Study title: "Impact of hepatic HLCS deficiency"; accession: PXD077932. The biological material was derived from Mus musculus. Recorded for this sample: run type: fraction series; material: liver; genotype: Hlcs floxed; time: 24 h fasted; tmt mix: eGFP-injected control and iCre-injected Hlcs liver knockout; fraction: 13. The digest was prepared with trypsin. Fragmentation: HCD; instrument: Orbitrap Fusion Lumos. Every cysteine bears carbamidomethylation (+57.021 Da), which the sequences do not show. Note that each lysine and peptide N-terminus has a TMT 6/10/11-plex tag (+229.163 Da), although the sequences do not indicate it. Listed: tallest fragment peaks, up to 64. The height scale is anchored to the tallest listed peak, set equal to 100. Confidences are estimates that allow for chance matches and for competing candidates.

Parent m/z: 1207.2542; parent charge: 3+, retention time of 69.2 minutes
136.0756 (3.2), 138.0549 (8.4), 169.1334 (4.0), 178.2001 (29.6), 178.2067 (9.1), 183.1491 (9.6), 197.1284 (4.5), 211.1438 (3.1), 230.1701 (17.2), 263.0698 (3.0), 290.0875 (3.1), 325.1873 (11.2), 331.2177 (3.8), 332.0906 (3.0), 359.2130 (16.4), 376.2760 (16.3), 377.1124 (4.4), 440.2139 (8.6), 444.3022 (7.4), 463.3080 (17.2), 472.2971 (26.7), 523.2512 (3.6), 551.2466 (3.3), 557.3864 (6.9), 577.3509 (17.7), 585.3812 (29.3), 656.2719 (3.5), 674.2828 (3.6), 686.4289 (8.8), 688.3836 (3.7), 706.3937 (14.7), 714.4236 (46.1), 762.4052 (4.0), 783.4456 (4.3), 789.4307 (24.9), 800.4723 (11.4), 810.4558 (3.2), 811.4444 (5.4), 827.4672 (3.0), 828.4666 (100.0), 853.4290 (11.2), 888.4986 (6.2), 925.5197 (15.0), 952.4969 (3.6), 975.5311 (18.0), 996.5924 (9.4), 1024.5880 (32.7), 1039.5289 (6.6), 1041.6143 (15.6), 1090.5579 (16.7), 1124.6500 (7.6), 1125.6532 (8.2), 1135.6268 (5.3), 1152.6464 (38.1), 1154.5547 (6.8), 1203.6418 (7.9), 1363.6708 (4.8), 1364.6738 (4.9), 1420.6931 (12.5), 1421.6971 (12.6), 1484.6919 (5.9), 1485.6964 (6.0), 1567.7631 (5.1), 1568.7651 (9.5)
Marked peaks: [(376.2760, "y1"), (463.3080, "y2"), (577.3509, "y3"), (706.3937, "y4"), (853.4290, "y5"), (952.4969, "y6"), (1039.5289, "y7"), (1154.5547, "y8"), (1484.6919, "y11"), (359.2130, "b1"), (472.2971, "b2"), (585.3812, "b3"), (714.4236, "b4"), (828.4666, "b5"), (925.5197, "b6"), (1024.5880, "b7"), (1152.6464, "b8"), (688.3836, "y4-H2O"), (789.4307, "y5-CH4SO"), (888.4986, "y6-CH4SO"), (975.5311, "y7-CH4SO"), (1090.5579, "y8-CH4SO"), (1203.6418, "y9-CH4SO"), (1363.6708, "y10-CH4SO"), (1420.6931, "y11-CH4SO"), (1567.7631, "y12-CH4SO"), (810.4558, "b5-H2O"), (811.4444, "b5-NH3"), (1135.6268, "b8-NH3"), (331.2177, "a1"), (444.3022, "a2"), (557.3864, "a3"), (686.4289, "a4"), (800.4723, "a5"), (996.5924, "a7"), (1124.6500, "a8"), (169.1334, "int(PV-CO)"), (183.1491, "int(PI-CO)"), (197.1284, "int(PV)"), (211.1438, "int(PI)"), (263.0698, "int(DM(ox))"), (325.1873, "int(PVQ)"), (377.1124, "int(NDM(ox))"), (440.2139, "int(ENPV)"), (674.2828, "int(PINDM(ox)S)"), (136.0756, "Y immonium"), (230.1701, "whole tag"), (1125.6532, "a8 iso1"), (1364.6738, "y10-CH4SO iso1"), (1421.6971, "y11-CH4SO iso1"), (1485.6964, "y11 iso1"), (1568.7651, "y12-CH4SO iso1")]
Likeliest peptide: ELLENPVQPINDM(ox)SYFGCLDSVM(ox)ENSK (prob. 0.99)
Modified residues: oxidation on M13 and oxidation on M23 | Formula: C150[13C]8H249N35[15N]2O53S3 | Calculated monoisotopic mass: 3618.7298 Da | Precursor mass error: +3.0 ppm | Share of listed intensity explained: 88% | Bonds covered: 17 of 26 | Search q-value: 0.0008 | From protein: Talin-1 (Tln1, P26039) | Protein positions: 1375-1401 | Protein's organism: Mus musculus | Observed mass: 3618.741 Da | Order not fixed by the main ion series: P9-F16, G17-L19